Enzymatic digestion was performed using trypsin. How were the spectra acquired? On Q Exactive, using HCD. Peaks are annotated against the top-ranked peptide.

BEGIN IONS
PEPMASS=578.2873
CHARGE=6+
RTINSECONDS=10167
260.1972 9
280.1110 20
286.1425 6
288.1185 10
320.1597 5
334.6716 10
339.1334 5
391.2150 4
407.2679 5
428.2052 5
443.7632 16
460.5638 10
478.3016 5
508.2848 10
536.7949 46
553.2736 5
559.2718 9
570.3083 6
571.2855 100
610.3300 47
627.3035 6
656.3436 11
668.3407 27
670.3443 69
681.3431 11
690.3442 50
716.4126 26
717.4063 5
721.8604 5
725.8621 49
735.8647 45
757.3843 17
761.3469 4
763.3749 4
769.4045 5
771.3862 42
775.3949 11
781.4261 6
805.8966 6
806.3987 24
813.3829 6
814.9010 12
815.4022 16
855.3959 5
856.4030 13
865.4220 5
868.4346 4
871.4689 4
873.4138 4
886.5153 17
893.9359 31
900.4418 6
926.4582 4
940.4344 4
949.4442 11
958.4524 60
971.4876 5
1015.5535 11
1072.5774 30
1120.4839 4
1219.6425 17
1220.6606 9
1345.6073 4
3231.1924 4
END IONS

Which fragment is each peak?
* 260.1972 = y2
* 407.2679 = y3
* 478.3016 = y4
* 716.4126 = y6
* 886.5153 = y8
* 443.7632 = y8++
* 1015.5535 = y9
* 508.2848 = y9++
* 1072.5774 = y10
* 536.7949 = y10++
* 1219.6425 = y11
* 610.3300 = y11++
* 690.3442 = y12++
* 460.5638 = y12+++
* 725.8621 = y13++
* 775.3949 = y14++
* 868.4346 = y16++
* 571.2855 = b5
* 286.1425 = b5++
* 668.3407 = b6
* 334.6716 = b6++
* 781.4261 = b7
* 391.2150 = b7++
* 670.3443 = b11++
* 735.8647 = b12++
* 771.3862 = b13++
* 814.9010 = b14++
* 865.4220 = b15++
* 893.9359 = b16++
* 958.4524 = b17++
* 681.3431 = y12-H2O++
* 553.2736 = b5-H2O
* 805.8966 = b14-H2O++
* 806.3987 = b14-NH3++
* 856.4030 = b15-H2O++
* 949.4442 = b17-H2O++
* 288.1185 = internal TGE
* 320.1597 = internal TAF
* 769.4045 = internal PILRC[+57.0215]E
* 815.4022 = b14++ isotope

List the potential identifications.
1. LRDADPILRC[+57.0215]EMASTGEVAC[+57.0215]FGEGIHTAFLK | 99%

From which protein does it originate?
Carbamoyl-phosphate synthase [ammonia], mitochondrial (Cps1, Q8C196), residues 1318 to 1348.